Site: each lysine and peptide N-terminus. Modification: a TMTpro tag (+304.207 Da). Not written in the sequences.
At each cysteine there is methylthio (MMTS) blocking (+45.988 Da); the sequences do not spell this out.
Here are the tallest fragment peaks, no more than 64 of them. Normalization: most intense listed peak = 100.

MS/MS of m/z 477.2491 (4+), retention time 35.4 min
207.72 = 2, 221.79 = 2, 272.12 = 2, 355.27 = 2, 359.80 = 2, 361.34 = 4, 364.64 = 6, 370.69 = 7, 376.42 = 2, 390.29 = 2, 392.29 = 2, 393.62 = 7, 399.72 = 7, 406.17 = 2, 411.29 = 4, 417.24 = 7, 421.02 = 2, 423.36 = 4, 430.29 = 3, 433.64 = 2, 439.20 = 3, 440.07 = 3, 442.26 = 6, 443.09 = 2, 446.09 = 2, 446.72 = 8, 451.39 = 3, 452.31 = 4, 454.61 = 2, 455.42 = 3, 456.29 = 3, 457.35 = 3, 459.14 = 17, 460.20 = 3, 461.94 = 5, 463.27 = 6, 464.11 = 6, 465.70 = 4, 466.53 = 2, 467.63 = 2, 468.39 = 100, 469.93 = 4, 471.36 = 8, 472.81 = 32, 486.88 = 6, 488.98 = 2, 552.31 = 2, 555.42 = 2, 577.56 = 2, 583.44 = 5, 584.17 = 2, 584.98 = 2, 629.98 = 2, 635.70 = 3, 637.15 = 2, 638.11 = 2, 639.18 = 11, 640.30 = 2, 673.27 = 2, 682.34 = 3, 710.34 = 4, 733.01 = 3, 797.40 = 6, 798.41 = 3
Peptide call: HTSDNIHSASLYTR
Assignment confidence: very strong, 99%
Alternative assignments: -
Mods: only the fixed ones | Chemical formula: C75[13C]7H129N23[15N]2O27 | Calculated mass: 1904.9665 Da | Error: +0.4 ppm | Bond coverage: 4 of 13 | Protein match: Histone-lysine N-methyltransferase ASH1L (ASH1L, Q9NR48) | Location: 2383-2396 | Organism: Homo sapiens | Order not shown by the fragments: T2-H7, A9-L11, Y12-R14
Labelled peaks:
207.72 = 2 "n/a", 221.79 = 2 "n/a", 272.12 = 2 "n/a", 355.27 = 2 "n/a", 359.80 = 2 "n/a", 361.34 = 4 "n/a", 364.64 = 6 "n/a", 370.69 = 7 "n/a", 376.42 = 2 "n/a", 390.29 = 2 "n/a", 392.29 = 2 "n/a", 393.62 = 7 "n/a", 399.72 = 7 "n/a", 406.17 = 2 "n/a", 411.29 = 4 "n/a", 417.24 = 7 "n/a", 421.02 = 2 "n/a", 423.36 = 4 "n/a", 430.29 = 3 "n/a", 433.64 = 2 "n/a", 439.20 = 3 "y3", 440.07 = 3 "n/a", 442.26 = 6 "b1", 443.09 = 2 "b1 isotope", 446.09 = 2 "n/a", 446.72 = 8 "b10-NH3 3+ or b10-H2O 3+", 451.39 = 3 "n/a", 452.31 = 4 "n/a", 454.61 = 2 "n/a", 455.42 = 3 "n/a", 456.29 = 3 "n/a", 457.35 = 3 "n/a", 459.14 = 17 "y8-H2O 2+ or y8-NH3 2+", 460.20 = 3 "n/a", 461.94 = 5 "n/a", 463.27 = 6 "n/a", 464.11 = 6 "n/a", 465.70 = 4 "n/a", 466.53 = 2 "n/a", 467.63 = 2 "n/a", 468.39 = 100 "n/a", 469.93 = 4 "n/a", 471.36 = 8 "n/a", 472.81 = 32 "precursor-H2O 4+", 486.88 = 6 "n/a", 488.98 = 2 "n/a", 552.31 = 2 "n/a", 555.42 = 2 "n/a", 577.56 = 2 "n/a", 583.44 = 5 "n/a", 584.17 = 2 "n/a", 584.98 = 2 "n/a", 629.98 = 2 "n/a", 635.70 = 3 "n/a", 637.15 = 2 "n/a", 638.11 = 2 "n/a", 639.18 = 11 "y5 or y11 2+", 640.30 = 2 "n/a", 673.27 = 2 "n/a", 682.34 = 3 "n/a", 710.34 = 4 "y6", 733.01 = 3 "n/a", 797.40 = 6 "y7", 798.41 = 3 "y7 isotope"

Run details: Taxonomy: Homo sapiens. The sample: strain: neuroblastoma cell line expressing inducible ALK-BirA*; material: cells; extract: streptavidin pull-down of biotinylated proteins. Protease for the digest: trypsin. Acquired on Orbitrap Fusion Lumos with CID. Fragment m/z values are accurate only to about 0.5.